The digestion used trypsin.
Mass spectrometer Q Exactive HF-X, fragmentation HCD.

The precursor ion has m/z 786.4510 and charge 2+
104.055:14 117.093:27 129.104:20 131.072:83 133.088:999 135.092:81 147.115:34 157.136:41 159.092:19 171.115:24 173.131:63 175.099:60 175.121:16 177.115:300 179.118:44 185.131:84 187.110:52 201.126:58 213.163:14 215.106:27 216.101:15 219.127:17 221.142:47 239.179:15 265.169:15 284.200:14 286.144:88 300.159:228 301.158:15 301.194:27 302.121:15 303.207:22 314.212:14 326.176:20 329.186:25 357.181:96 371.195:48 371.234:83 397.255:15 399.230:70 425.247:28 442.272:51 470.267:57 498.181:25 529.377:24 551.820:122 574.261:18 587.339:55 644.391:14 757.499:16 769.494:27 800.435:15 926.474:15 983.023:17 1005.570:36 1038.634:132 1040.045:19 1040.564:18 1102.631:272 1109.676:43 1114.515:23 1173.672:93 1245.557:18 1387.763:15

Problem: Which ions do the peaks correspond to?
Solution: 147.12 y1, 303.21 y3, 529.38 y5, 757.50 y7, 1005.57 y9, 1102.63 y10, 551.82 y10++, 1173.67 y11, 587.34 y11++, 1387.76 y13, 185.13 b2, 300.16 b3, 399.23 b4, 470.27 b5, 129.10 y1-H2O, 1038.63 y10-CH4SO, 1109.68 y11-CH4SO, 157.14 a2, 371.23 a4, 442.27 a5, 284.20 int LLG, 286.14 int ADV, 357.18 int ADVA, 574.26 int PTM(ox)LD, 104.06 imm. M

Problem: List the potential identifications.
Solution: LADVAPTM(ox)LDLLGVK
Confidence in the match: confident, 99%

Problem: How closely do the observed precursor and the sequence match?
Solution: The expected m/z is 786.4393, making the error +14.9 ppm.